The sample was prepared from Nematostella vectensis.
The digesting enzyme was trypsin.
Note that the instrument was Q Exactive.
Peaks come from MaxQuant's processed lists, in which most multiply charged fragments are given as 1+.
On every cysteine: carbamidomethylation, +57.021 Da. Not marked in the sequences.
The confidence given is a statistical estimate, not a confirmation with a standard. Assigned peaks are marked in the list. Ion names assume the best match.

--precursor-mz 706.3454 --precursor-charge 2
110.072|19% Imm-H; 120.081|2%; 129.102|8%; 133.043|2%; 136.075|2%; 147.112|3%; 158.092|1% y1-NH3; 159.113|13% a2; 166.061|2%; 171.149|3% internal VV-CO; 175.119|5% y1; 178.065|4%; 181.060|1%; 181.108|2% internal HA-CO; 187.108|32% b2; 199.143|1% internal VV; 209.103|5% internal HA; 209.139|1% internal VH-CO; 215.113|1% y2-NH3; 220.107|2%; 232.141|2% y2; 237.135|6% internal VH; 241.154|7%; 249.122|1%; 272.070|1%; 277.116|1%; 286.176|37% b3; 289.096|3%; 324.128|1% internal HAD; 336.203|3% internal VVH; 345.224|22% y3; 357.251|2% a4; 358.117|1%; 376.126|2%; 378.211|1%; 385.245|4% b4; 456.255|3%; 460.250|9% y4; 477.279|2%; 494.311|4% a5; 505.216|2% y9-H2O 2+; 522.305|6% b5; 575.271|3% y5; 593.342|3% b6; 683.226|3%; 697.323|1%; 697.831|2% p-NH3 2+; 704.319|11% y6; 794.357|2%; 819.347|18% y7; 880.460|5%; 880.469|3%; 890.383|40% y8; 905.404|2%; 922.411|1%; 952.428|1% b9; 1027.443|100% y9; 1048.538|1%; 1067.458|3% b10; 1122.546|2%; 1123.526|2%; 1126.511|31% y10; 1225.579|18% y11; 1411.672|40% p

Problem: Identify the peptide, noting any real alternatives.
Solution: SVVVHADEDDLGR
Conf.: very high
Lower-ranked matches: none

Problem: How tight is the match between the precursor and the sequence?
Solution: Error in ppm: +1.6 (calculated m/z 706.3442).

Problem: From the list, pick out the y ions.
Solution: y1, y2, y3, y4, y5, y6, y7, y8, y9, y10 and y11.